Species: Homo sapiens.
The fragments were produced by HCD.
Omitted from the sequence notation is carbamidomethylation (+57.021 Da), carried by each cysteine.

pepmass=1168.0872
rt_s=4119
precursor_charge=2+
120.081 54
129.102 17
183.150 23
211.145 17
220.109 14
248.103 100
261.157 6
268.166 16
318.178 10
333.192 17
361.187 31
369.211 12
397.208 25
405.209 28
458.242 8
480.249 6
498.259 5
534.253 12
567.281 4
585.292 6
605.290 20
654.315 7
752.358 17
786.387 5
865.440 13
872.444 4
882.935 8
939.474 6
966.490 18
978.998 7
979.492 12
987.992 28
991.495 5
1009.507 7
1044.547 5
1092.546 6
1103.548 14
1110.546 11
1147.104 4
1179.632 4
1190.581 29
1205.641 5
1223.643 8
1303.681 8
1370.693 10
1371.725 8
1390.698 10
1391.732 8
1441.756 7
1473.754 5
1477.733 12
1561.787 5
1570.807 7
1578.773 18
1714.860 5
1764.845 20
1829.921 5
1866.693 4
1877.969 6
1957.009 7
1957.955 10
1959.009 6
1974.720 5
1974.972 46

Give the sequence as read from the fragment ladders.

The uncharged mass of the precursor at m/z 1168.0872 (2+) is 2334.160 Da.

Here is the y series, read from the C-terminus and starting from water plus a proton (19.018):
y2 261.157: +242.139 = a gap consistent with E + L/I, or K + N
y3 318.178: +57.021 = G
y4 405.209: +87.031 = S
y5 534.253: +129.044 = E
y6 605.290: +71.037 = A
y7 752.358: +147.068 = F
y8 865.440: +113.082 = L/I
y9 966.490: +101.050 = T
y10 1103.548: +137.058 = H
y11 1190.581: +87.033 = S
y13 1390.698: +200.117 = a gap consistent with L/I + S, or T + V
y14 1477.733: +87.035 = S
y15 1578.773: +101.040 = T
y(n) 1764.845: +186.072 = a gap consistent with W, or A + D, or E + G
y(n) 1974.972: +210.127 = a gap consistent with L/I + P
Last y -> MH+ (whole peptide): 360.20 = residues left unassigned

b ladder from the N-terminus, baseline proton = 1.007:
b(n) 248.103: +247.096 = residues left unassigned
b(n) 361.187: +113.084 = L/I
b(n) 458.242: +97.055 = P

b 458.242 plus y 1764.845 differs from the neutral mass plus two protons by 113.09 = L/I

What the steps support is (247.096 Da)LPL(186.072 Da)TS(200.117 Da)SHTLFAESG(242.139 Da); they leave the rest open. Leu and Ile weigh the same, so both are written L.

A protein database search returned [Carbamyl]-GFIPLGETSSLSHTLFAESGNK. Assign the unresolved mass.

247.096 = [Carbamyl]-GF (calculated 247.096)
186.072 = GE (calculated 186.064)
200.117 = SL (calculated 200.116)
242.139 = NK (calculated 242.138)
Total: 2334.149 Da calculated, 2334.160 Da from the precursor.

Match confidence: 0.99
Assignments: {"120.08": "imm(F)", "129.10": "y1-H2O", "183.15": "int(IP-CO)", "211.15": "int(IP)", "220.11": "a2", "248.10": "b2", "261.16": "y2", "268.17": "int(PLG)", "318.18": "y3", "333.19": "a3", "361.19": "b3", "397.21": "int(PLGE)", "405.21": "y4", "458.24": "b4", "498.26": "int(PLGET)", "534.25": "y5", "585.29": "int(PLGETS)", "605.29": "y6", "752.36": "y7", "865.44": "y8", "939.47": "y18(2+)", "966.49": "y9", "979.00": "y19-H2O(2+)", "979.49": "y19-H2O(2+) iso1", "987.99": "y19(2+)", "1009.51": "b19(2+)", "1103.55": "y10", "1190.58": "y11", "1390.70": "y13", "1477.73": "y14", "1578.77": "y15", "1764.85": "y17", "1957.96": "y19-NH3", "1974.97": "y19"}